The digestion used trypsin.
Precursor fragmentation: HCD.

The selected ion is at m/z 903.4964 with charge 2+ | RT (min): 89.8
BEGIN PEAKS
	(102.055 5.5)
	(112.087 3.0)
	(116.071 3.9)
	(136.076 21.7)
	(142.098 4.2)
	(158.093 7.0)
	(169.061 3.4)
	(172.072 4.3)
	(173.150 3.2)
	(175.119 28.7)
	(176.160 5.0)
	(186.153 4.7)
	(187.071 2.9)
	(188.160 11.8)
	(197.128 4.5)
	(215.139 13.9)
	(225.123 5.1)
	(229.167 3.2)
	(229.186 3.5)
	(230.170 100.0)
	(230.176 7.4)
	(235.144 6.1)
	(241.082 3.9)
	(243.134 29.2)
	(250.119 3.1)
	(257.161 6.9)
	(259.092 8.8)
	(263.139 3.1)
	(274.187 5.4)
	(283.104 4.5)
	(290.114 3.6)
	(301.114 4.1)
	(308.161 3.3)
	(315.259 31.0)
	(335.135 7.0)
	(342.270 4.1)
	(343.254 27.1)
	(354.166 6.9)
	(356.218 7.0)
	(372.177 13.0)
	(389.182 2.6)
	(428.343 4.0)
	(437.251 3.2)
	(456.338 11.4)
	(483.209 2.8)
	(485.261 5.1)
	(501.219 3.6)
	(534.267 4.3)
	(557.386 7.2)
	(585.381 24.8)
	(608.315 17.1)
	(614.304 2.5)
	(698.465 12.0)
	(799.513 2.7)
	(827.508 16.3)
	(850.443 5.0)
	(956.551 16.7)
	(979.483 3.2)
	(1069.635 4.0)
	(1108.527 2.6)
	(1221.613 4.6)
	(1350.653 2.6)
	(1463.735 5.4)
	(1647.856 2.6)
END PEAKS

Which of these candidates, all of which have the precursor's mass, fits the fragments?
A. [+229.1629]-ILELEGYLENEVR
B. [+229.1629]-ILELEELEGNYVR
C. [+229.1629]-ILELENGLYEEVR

B, which is [+229.1629]-ILELEELEGNYVR.

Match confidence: near certain, 99%
Fragment assignments:
| m/z | ion |
|---|---|
| 230.170 | whole tag |
| 315.259 | a(1)+ |
| 243.134 | LE internal |
| 175.119 | y(1)+ |
| 343.254 | b(1)+ |
| 585.381 | b(3)+ |
| 136.076 | imm Y |
| 608.315 | y(5)+ |
| 956.551 | b(6)+ |
| 827.508 | b(5)+ |
| 215.139 | LE-CO internal |
| 372.177 | ELE internal |
| 698.465 | b(4)+ |
| 456.338 | b(2)+ |
| 259.092 | EE internal |
| 557.386 | a(3)+ |
| 356.218 | LEL internal |
| 158.093 | y(1)-NH3+ |
| 335.135 | GNY internal |
| 354.166 | ELE-H2O internal |
| 257.161 | y(2)-NH3+ |
| 235.144 | YV-CO internal |
| 102.055 | imm E |
| 274.187 | y(2)+ |
| 1463.735 | y(12)+ |
| 485.261 | LELE internal |
| 225.123 | LE-H2O internal |
| 850.443 | y(7)+ |
| 1221.613 | y(10)+ |
| 283.104 | EGN-H2O internal |
| 534.267 | y(4)-NH3+ |
| 172.072 | GN internal |
| 301.114 | EGN internal |
| 1069.635 | b(7)+ |
| 428.343 | a(2)+ |
| 241.082 | EE-H2O internal |
| 501.219 | ELEE internal |
| 169.061 | EG-H2O internal |
| 437.251 | y(3)+ |
| 979.483 | y(8)+ |
| 263.139 | YV internal |
| 112.087 | imm R-NH3 |
| 187.071 | EG internal |
| 799.513 | a(5)+ |
| 1108.527 | y(9)+ |
| 1350.653 | y(11)+ |